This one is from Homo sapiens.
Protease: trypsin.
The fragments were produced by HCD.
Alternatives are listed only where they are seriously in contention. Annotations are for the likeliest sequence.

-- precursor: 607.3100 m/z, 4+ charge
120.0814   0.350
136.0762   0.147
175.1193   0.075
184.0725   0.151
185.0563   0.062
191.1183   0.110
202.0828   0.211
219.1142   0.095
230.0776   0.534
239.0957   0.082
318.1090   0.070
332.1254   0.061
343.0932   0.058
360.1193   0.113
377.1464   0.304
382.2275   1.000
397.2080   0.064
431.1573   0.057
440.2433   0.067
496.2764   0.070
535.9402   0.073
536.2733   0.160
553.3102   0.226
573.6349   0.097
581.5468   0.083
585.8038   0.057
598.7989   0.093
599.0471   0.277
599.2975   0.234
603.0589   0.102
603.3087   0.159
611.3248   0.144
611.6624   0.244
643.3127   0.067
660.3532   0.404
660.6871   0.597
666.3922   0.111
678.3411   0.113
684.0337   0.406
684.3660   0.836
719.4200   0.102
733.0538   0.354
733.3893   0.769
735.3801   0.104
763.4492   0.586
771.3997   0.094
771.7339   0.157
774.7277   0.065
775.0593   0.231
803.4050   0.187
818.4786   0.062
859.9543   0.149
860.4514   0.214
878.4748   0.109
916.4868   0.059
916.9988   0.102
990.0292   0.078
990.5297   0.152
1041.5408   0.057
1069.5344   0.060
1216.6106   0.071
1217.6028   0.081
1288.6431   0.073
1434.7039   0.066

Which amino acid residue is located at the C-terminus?
Arginine (R)

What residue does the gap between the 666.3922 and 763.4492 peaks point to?
The gap comes to 97.0570. The residue that fits is proline (P), residue mass 97.0528.

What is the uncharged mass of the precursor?
The expression (m/z − 1.00728) × 4 evaluates to 2425.211 Da.

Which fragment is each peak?
y1 at 175.1193; y4 at 553.3102; y5 at 666.3922; y6 at 763.4492; y6 2+ at 382.2275; y7 at 878.4748; y8 at 1041.5408; y11 2+ at 678.3411; y13 2+ at 803.4050; y13 3+ at 535.9402; y14 2+ at 859.9543; y14 3+ at 573.6349; y15 2+ at 916.4868; y15 3+ at 611.3248; y16 2+ at 990.0292; y16 3+ at 660.3532; y17 3+ at 684.0337; y18 3+ at 733.0538; y19 3+ at 771.3997; b2 at 230.0776; b3 at 377.1464; b3-NH3 at 360.1193; b4-NH3 at 431.1573; a2 at 202.0828; p-NH3 4+ at 603.0589; internal-FA-CO at 191.1183; internal-FA at 219.1142; immonium F at 120.0814; immonium Y at 136.0762; p-NH3 4+ isotope at 603.3087; y15 3+ isotope at 611.6624; y16 3+ isotope at 660.6871; y17 3+ isotope at 684.3660; y18 3+ isotope at 733.3893; y19 3+ isotope at 771.7339; y14 2+ isotope at 860.4514; y16 2+ isotope at 990.5297

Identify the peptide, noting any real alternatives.
  NDFAFILHLADQYDPLYSKR	0.99

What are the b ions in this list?
b2 and b3.

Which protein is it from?
Volume-regulated anion channel subunit LRRC8B (LRRC8B, Q6P9F7), residues 364 to 383.

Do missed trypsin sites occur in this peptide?
1 found, after K19.

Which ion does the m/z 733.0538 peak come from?
The ion y18 3+ accounts for m/z 733.0538: the last 18 residues (FAFILHLADQYDPLYSKR), charge 3+.